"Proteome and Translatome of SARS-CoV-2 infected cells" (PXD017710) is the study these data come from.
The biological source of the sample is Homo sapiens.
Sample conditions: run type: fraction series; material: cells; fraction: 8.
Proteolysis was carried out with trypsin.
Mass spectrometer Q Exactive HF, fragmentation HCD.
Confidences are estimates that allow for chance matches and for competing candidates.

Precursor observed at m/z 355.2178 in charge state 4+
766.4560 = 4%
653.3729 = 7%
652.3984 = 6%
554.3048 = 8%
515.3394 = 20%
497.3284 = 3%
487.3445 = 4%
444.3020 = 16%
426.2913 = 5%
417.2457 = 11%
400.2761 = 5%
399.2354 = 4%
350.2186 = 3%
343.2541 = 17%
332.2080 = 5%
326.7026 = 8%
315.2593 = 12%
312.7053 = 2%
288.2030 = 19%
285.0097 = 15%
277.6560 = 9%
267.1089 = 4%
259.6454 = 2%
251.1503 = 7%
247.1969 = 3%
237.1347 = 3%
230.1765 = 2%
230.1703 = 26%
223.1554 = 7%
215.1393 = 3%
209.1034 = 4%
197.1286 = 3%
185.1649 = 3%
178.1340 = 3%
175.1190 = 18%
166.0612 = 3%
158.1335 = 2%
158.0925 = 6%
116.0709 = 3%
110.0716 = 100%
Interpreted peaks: 175.1190 is y1 +R, 288.2030 is y2 +L, 417.2457 is y3 +E, 554.3048 is y4 +H, 277.6560 is y4²⁺, 653.3729 is y5 +V, 766.4560 is y6 +L, 343.2541 is b1 +[TMT6plex]-I, 444.3020 is b2 +T, 515.3394 is b3 +A, 652.3984 is b4 +H, 326.7026 is b4²⁺, 158.0925 is y1-NH3, 399.2354 is y3-H2O, 426.2913 is b2-H2O, 497.3284 is b3-H2O, 315.2593 is a1, 487.3445 is a3, 209.1034 is AH internal, 223.1554 is HL-CO internal, 237.1347 is VH internal, 251.1503 is HL internal, 267.1089 is HE internal, 350.2186 is HLV internal, 110.0716 is H immonium, 230.1703 is whole tag
Candidate: [TMT6plex]-ITAHLVHELR
Reliability: 99%
Also possible: none found
PTMs: a TMT 6/10/11-plex tag on the N-terminus
Matched intensity: 86%
Cleavages seen: 9 of 9
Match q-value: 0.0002
Neutral mass: 1416.842 Da